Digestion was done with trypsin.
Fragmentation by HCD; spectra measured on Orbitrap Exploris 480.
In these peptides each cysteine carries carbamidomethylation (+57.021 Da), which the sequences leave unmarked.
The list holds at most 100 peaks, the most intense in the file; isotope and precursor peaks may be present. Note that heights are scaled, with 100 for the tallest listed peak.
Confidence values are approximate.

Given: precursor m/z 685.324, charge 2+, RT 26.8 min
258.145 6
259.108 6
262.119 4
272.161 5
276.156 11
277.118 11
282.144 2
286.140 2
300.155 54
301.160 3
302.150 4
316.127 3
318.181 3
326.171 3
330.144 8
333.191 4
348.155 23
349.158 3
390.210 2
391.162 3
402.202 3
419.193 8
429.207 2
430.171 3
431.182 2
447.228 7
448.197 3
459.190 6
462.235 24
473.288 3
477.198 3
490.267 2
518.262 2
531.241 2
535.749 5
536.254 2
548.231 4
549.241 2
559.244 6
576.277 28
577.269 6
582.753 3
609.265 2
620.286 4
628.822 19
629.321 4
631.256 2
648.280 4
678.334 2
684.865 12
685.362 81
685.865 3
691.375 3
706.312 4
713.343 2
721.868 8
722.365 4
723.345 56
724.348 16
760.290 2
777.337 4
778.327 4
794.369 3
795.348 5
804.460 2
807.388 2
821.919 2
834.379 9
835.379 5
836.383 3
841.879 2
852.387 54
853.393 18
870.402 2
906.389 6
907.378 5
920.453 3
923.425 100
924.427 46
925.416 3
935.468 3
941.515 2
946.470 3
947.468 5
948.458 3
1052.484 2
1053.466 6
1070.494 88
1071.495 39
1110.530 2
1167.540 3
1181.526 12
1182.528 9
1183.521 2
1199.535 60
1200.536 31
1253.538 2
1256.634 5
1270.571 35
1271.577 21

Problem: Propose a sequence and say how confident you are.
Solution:
* VAEFAEFNWEK | 99%

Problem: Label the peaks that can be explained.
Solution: y2-H2O 258.145, internal-EF-H2O 259.108, internal-FN 262.119, a3 272.161, y2 276.156, internal-EF 277.118, b3-H2O 282.144, b3 300.155, b3 iso1 301.160, internal-WE 316.127, internal-AEF-H2O 330.144, internal-AEF 348.155, internal-AEF iso1 349.158, internal-EFN 391.162, internal-AEFA 419.193, internal-NWE 430.171, b4 447.228, internal-FNW 448.197, y3 462.235, internal-EFAE 477.198, a5 490.267, b5 518.262, y8^2 535.749, y8^2 iso1 536.254, y4-NH3 559.244, y4 576.277, y5-NH3 706.312, y5 723.345, y5 iso1 724.348, b7 794.369, y6-H2O 834.379, y6-H2O iso1 835.379, y6-H2O iso2 836.383, y6 852.387, y6 iso1 853.393, y7-NH3 906.389, y7 923.425, y7 iso1 924.427, y8-H2O 1052.484, y8-NH3 1053.466, y8 1070.494, y8 iso1 1071.495, y9-H2O 1181.526, y9-H2O iso1 1182.528, y9-H2O iso2 1183.521, y9 1199.535, y9 iso1 1200.536, y10-NH3 1253.538, y10 1270.571, y10 iso1 1271.577
Likely also present: ADVAAHITGTVWK [z=2] - b3 286.140, y2 333.191, y6 691.375, y7 804.460, y8 941.515